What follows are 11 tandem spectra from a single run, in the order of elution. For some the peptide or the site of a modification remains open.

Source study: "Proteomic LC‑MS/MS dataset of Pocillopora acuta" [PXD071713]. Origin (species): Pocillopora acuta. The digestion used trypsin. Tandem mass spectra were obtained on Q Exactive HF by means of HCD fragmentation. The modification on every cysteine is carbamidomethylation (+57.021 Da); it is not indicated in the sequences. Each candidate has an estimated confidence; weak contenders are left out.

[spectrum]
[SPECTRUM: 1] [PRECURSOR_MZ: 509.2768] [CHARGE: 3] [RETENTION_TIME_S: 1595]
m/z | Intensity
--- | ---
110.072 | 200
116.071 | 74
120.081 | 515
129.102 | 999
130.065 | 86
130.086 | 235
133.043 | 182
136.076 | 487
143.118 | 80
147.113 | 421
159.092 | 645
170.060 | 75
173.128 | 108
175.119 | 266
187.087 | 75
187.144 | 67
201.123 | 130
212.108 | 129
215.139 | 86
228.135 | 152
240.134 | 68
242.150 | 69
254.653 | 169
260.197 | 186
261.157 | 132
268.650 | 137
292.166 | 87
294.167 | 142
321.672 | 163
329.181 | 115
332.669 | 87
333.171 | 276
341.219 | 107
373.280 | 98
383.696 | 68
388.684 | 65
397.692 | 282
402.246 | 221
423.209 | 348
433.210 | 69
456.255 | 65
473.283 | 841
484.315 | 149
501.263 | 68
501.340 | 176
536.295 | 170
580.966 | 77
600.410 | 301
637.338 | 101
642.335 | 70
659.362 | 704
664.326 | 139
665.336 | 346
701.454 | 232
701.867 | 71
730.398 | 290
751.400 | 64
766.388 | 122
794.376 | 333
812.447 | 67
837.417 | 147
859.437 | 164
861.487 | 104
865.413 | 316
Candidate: YKGSIDCTVQIIK with an M+1 precursor
Est. probability: 99%
Calculated mass: 1523.8018 Da
Matched intensity: 38%
Order not fixed by the main ion series: Y1-K2, G3-D6
Labelled peaks:
y1-H2O	129.102
y1-NH3	130.086
immonium C(cam)	133.043
immonium Y	136.076
y1	147.113
y3^2+	187.144
y2	260.197
b2	292.166
TVQ internal	329.181
b6^2+	332.669
b6^2+ isotope	333.171
VQI internal	341.219
y3	373.280
y4-NH3	484.315
y4	501.340
y9-H2O^2+	536.295
y5	600.410
b6	664.326
b6 isotope	665.336
y6	701.454
y7	861.487

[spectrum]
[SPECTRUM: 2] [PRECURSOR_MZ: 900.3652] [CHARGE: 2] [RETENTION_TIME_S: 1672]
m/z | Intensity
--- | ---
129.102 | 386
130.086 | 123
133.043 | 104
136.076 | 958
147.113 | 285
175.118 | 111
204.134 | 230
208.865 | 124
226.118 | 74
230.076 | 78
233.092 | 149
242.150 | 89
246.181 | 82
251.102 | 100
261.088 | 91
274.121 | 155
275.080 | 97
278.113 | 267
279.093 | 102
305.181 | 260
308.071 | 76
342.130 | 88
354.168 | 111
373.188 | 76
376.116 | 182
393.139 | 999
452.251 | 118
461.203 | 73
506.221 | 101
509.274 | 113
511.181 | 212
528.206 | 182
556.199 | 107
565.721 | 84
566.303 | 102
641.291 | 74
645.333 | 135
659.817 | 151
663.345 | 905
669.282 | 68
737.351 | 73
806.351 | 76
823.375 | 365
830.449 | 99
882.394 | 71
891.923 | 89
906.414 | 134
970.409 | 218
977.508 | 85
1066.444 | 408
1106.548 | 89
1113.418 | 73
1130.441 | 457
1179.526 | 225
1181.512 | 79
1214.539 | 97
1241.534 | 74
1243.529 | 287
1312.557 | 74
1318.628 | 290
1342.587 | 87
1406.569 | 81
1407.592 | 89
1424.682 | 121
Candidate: YNDYLCM[Oxidation]CPGGFTGK with an M+1 precursor
Est. probability: 99%
Calculated mass: 1797.7161 Da
Matched intensity: 73%
Order not fixed by the main ion series: Y1-N2, P9-G10
Labelled peaks:
y1-H2O	129.102
y1-NH3	130.086
immonium C(cam)	133.043
immonium Y	136.076
y1	147.113
y2	204.134
ND internal	230.076
b2-NH3	261.088
LC internal	274.121
b2	278.113
y3	305.181
CM[Oxidation] internal	308.071
b3-NH3	376.116
b3	393.139
y4	452.251
NDYL internal	506.221
y5	509.274
a4	528.206
b4	556.199
y10^2+	565.721
a5	641.291
y7-H2O	645.333
y7	663.345
b5	669.282
y8-NH3	806.351
y8	823.375
y9-CH4SO	906.414
y9	970.409
y10-CH4SO	1066.444
y10-NH3	1113.418
y10	1130.441
y11-CH4SO	1179.526
y11	1243.529
y12-CH4SO	1342.587

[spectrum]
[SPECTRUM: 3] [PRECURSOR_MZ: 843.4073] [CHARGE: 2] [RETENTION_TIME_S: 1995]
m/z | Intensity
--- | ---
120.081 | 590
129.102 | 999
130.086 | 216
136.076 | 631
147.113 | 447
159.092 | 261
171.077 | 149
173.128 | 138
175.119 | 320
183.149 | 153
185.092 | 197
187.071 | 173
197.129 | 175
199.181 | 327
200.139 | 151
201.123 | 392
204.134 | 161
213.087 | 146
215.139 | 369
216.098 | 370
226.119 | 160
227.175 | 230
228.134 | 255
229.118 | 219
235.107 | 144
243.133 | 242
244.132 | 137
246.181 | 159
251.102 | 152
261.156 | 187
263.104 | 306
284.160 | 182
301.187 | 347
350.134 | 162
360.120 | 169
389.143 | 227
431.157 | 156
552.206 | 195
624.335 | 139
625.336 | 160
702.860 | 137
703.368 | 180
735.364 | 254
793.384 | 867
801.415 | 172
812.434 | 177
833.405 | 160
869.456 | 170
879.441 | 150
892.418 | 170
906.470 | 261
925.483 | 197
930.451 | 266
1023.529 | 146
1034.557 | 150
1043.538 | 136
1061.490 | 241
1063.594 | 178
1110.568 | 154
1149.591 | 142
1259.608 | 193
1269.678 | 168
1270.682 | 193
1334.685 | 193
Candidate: FSDWDKLPTGFESR with an M+1 precursor
Est. probability: 99%
Calculated mass: 1683.7893 Da
Matched intensity: 20%
Order not fixed by the main ion series: F1-S2, P8-S13
Labelled peaks:
immonium F	120.081
immonium W	159.092
y1	175.119
b2	235.107
b3	350.134
y7	793.384
b7	892.418
y8	906.470
y9	1034.557
y10	1149.591

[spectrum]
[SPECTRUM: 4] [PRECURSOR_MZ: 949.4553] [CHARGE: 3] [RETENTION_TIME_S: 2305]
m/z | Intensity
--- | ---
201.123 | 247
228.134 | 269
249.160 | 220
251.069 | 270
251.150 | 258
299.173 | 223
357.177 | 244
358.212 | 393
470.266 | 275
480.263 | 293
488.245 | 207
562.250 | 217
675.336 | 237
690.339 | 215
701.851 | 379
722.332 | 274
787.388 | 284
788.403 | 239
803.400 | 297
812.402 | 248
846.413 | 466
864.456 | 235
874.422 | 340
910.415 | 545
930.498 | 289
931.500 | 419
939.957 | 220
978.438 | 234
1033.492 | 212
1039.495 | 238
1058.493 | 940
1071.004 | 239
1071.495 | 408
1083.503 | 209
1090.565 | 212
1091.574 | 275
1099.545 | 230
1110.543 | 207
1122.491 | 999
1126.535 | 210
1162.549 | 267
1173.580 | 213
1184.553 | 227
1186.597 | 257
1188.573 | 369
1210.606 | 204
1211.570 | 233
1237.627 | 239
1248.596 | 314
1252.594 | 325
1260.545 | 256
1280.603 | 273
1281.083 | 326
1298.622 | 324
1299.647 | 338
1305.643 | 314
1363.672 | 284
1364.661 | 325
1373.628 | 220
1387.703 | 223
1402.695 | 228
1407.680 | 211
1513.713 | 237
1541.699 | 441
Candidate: AIVGAGSFWN[Deamidated]YQADLKPDSPEFQM[Oxidation]R with an M+2 precursor
Est. probability: 35%
Close rivals: AIVGAGSFWNYQADLKPDSPEFQM[Oxidation]R with an M+3 precursor, 20%; AIVGAGSFWNYQ[Deamidated]ADLKPDSPEFQM[Oxidation]R with an M+2 precursor, 10%; something else, 35%
The extra dalton could be deamidation or an isotope peak.
Labelled peaks for the first candidate:
y7-CH4SO	846.413
y7	910.415
y16^2+	978.438
y17-CH4SO^2+	1039.495
y9-CH4SO	1058.493
y17^2+	1071.495
y9	1122.491
y10-CH4SO	1186.597
y22^2+	1281.083
y11	1363.672

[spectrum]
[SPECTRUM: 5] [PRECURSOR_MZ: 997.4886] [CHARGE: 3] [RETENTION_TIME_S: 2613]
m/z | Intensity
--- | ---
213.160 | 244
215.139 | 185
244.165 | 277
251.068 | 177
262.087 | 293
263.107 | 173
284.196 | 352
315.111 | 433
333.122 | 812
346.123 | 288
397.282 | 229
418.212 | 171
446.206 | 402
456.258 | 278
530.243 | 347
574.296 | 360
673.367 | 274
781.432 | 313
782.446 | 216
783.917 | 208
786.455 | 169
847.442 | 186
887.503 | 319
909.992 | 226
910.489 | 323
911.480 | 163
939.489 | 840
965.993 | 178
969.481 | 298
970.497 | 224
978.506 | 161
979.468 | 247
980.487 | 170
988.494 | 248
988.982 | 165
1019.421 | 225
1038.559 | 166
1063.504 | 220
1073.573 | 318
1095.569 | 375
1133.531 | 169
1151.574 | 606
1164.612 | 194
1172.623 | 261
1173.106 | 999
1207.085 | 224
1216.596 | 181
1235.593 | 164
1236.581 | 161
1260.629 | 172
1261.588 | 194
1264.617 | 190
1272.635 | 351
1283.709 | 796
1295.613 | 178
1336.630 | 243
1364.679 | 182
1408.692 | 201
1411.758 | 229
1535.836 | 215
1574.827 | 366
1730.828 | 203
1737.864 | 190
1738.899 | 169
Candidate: CTAIIEPSENHYYQPLWTLVGGGVER with an M+1 precursor
Est. probability: 99%
Calculated mass: 2988.4440 Da
Matched intensity: 36%
Order not fixed by the main ion series: C1-T2, I5-E6, P7-H11, P15-L16, G21-R26
Labelled peaks:
b2	262.087
b3-H2O	315.111
b3	333.122
a4	418.212
b4	446.206
y6	574.296
y7	673.367
y8	786.455
y9	887.503
y10	1073.573
y20^2+	1151.574
y21-H2O^2+	1207.085
y22^2+	1272.635
y12	1283.709
y24^2+	1364.679
y13	1411.758
y14	1574.827
y15	1737.864

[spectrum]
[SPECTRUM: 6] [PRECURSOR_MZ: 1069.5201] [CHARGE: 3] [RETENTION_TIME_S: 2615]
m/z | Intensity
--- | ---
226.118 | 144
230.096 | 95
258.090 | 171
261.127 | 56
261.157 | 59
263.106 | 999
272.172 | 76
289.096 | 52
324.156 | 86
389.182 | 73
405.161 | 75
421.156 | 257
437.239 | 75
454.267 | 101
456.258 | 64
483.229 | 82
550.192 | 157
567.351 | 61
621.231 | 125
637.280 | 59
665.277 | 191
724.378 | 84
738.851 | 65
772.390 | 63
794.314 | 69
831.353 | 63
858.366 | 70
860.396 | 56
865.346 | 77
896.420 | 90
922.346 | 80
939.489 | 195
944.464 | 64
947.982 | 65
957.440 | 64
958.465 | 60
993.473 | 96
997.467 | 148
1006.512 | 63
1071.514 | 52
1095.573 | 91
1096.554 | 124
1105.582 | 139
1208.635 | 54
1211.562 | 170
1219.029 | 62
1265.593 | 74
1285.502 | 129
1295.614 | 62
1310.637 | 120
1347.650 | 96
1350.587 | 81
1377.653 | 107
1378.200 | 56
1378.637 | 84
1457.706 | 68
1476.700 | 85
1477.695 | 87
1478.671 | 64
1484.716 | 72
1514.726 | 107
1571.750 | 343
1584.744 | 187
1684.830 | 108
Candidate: LIPQ[Deamidated]YLDQECFTVIHGGVEETQCLLNK with an M+1 precursor
Est. probability: 35%
Close rivals: LIPQYLDQ[Deamidated]ECFTVIHGGVEETQCLLNK with an M+1 precursor, 15%; LIPQYLDQECFTVIHGGVEETQCLLNK with an M+2 precursor, 10%; something else, 40%
The extra dalton could be deamidation or an isotope peak.
Labelled peaks for the first candidate:
y2	261.157
b16^2+	958.465
y22^2+	1295.614
y12	1347.650
y13	1484.716

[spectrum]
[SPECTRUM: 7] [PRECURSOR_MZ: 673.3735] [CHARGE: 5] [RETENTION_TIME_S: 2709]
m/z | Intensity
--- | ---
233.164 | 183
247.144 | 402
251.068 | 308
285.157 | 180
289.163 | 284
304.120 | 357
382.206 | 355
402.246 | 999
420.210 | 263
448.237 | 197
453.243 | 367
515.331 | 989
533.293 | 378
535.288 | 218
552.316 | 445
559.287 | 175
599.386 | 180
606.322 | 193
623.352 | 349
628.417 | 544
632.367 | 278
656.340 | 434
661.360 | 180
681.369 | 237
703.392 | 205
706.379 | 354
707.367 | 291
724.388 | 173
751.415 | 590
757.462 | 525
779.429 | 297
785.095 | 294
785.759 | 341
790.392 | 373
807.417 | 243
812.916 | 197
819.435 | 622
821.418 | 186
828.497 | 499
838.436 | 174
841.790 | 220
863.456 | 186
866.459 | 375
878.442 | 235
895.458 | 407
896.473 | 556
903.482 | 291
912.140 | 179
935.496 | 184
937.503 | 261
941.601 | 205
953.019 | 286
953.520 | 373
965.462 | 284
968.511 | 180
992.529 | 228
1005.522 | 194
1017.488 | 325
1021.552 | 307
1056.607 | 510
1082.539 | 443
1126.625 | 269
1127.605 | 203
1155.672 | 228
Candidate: APVNAVATNGLTPLHIAAHYGHVDIAELLLNR with an M+2 precursor
Est. probability: 98%
Calculated mass: 3359.8102 Da
Matched intensity: 57%
Order not fixed by the main ion series: A1-N4, P13-L14, A17-H22, N31-R32
Labelled peaks:
VNA internal	285.157
y2	289.163
b4	382.206
y3	402.246
b5	453.243
y4	515.331
b6-NH3	535.288
b6	552.316
b7-NH3	606.322
b7	623.352
y5	628.417
y18^3+	681.369
b8-H2O	706.379
b8-NH3	707.367
b8	724.388
y20^3+	751.415
y6	757.462
y21^3+	785.095
b24^3+	807.417
b9-NH3	821.418
y7	828.497
b9	838.436
y23^3+	841.790
b10-NH3	878.442
b10	895.458
y16^2+	896.473
y17^2+	953.019
y17^2+ isotope	953.520
y18^2+	1021.552
y9	1056.607
y20^2+	1126.625
y10	1155.672

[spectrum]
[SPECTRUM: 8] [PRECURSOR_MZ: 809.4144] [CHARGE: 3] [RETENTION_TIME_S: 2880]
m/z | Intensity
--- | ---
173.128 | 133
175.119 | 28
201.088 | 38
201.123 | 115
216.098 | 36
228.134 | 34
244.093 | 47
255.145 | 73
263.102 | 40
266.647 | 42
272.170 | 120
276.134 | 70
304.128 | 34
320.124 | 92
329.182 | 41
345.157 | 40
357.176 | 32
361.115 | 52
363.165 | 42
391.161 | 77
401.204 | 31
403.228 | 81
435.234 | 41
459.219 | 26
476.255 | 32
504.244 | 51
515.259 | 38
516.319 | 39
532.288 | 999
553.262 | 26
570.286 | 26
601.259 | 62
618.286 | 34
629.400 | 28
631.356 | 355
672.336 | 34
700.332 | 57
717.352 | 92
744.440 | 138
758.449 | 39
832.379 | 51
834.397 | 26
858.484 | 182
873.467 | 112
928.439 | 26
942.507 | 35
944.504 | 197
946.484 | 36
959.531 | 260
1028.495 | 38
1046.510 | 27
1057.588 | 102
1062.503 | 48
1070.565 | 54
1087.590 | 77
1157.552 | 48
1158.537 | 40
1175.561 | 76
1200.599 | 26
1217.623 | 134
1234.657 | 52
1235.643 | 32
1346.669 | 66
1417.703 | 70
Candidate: AEAAAEAAARAEPDEKSQ[Deamidated]LEVLR
Est. probability: 30%
Close rivals: AEAAAEAAARAEPDEKSQLEVLR with an M+1 precursor, 15%; something else, 55%
The extra dalton could be deamidation or an isotope peak.
Labelled peaks for the first candidate:
y1	175.119
b2	201.088
y4	516.319
y5	629.400
y6	758.449
y17^2+	942.507
y10-NH3	1200.599
y10	1217.623

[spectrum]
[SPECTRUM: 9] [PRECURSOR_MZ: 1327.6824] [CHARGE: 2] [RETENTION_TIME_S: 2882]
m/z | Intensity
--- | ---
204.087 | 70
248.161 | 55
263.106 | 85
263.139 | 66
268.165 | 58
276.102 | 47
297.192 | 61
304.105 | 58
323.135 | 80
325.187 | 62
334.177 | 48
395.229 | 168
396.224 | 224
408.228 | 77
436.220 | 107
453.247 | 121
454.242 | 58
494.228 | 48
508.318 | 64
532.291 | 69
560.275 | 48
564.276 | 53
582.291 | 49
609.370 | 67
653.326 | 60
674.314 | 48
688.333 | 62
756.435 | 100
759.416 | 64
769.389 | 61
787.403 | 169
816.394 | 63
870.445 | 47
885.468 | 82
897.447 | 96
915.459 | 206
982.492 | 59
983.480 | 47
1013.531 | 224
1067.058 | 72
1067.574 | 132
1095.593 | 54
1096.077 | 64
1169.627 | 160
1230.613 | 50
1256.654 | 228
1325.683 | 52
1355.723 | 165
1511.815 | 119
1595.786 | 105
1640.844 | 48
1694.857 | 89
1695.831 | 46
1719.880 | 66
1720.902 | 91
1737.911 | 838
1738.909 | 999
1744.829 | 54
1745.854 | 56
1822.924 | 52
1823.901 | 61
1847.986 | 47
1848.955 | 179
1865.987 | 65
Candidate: VYAEGPGLQPEGVVSGVGAEFTIFTK with an M+2 precursor
Est. probability: 99%
Calculated mass: 2651.3483 Da
Matched intensity: 69%
Order not fixed by the main ion series: V1-Y2, P6-G7, G12-V13, G16-V17, G18-A19, T25-K26
Labelled peaks:
y2	248.161
b2	263.139
PGL internal	268.165
GPGL internal	325.187
b3	334.177
y3	395.229
PGLQ internal	396.224
y4	508.318
y5	609.370
b7	674.314
y6	756.435
b8-H2O	769.389
b8	787.403
y7	885.468
b9-H2O	897.447
b9	915.459
y9	1013.531
y21^2+	1067.058
y22^2+	1095.593
y11	1169.627
y12	1256.654
y13	1355.723
y15	1511.815
y16	1640.844
y17-H2O	1719.880
y17-NH3	1720.902
y17	1737.911
y17 isotope	1738.909
y18-H2O	1847.986
y18-NH3	1848.955
y18	1865.987

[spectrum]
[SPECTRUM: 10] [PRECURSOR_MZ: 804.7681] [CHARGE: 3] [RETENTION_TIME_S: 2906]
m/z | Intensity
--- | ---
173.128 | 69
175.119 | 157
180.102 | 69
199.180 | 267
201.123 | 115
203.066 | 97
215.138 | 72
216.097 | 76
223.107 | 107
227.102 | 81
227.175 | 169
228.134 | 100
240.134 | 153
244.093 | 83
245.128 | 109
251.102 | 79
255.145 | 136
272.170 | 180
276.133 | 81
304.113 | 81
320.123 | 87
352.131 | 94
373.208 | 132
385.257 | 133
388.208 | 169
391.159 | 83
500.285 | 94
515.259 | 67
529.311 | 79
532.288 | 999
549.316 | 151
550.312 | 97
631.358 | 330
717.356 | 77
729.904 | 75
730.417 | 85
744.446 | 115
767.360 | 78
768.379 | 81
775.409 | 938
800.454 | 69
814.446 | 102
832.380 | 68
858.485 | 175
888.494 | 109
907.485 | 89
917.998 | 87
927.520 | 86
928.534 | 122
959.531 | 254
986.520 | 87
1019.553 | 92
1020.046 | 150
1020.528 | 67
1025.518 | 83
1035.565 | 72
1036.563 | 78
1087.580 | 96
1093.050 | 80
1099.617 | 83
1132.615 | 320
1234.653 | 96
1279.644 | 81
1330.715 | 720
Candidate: ILM[Oxidation]GFFVEKPTPFIPEFLNR with an M+1 precursor
Est. probability: 99%
Calculated mass: 2410.2759 Da
Matched intensity: 51%
Order not fixed by the main ion series: G4-E8, P10-T11, P15-E16, F17-N19
Labelled peaks:
y1	175.119
a2	199.180
PE internal	227.102
b2	227.175
LN internal	228.134
PF internal	245.128
M[Oxidation]GF internal	352.131
y6^2+	388.208
y4-NH3	532.288
y4	549.316
y12^2+	729.904
y6	775.409
y7	888.494
y17^2+	1019.553
y17^2+ isotope	1020.046
y8	1035.565
y8 isotope	1036.563
y9	1132.615
y11	1330.715

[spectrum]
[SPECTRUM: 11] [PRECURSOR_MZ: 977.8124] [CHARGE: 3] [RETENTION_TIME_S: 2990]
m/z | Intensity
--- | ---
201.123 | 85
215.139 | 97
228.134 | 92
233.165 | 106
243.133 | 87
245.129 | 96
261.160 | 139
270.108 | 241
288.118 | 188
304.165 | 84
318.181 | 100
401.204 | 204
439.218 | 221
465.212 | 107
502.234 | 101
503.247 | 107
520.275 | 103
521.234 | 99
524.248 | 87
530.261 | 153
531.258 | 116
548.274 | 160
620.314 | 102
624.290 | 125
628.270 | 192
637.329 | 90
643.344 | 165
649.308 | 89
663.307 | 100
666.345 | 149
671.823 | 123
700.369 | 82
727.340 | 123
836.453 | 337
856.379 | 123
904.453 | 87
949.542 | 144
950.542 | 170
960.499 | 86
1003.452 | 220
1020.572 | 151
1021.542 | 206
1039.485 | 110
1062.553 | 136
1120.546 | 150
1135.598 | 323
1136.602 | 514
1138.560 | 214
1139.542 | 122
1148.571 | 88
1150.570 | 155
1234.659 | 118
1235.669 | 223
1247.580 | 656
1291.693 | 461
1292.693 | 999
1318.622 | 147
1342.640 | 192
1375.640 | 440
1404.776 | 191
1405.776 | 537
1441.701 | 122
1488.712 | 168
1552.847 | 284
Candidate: ESGHIINNSSVFGVIGAPFFEVYCASK with an M+2 precursor
Est. probability: 99%
Calculated mass: 2928.4116 Da
Matched intensity: 31%
Order not fixed by the main ion series: E1-I5, N7-S10, F12-G13, P18-F19, C24-K27
Labelled peaks:
VFG internal	304.165
y4	465.212
y8^2+	502.234
b5	524.248
y10^2+	624.290
y5	628.270
b6	637.329
b13-NH3^2+	663.307
b13^2+	671.823
y6	727.340
y7	856.379
y8	1003.452
b10	1039.485
b11-H2O	1120.546
b11	1138.560
y10	1247.580
y11	1318.622
b13	1342.640
y12	1375.640
b14	1441.701
y13	1488.712